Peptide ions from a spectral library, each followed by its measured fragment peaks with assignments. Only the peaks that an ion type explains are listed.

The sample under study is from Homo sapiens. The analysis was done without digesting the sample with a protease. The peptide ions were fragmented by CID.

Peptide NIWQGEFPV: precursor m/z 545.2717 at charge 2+
215.139 21 y2
245.128 2 FP internal
362.207 82 y3
414.213 4 b3
676.330 3 y6
711.310 3 b6-NH3
728.337 100 b6
858.372 7 b7-NH3
862.411 4 y7
875.404 34 b7
Confidence: confident, 99%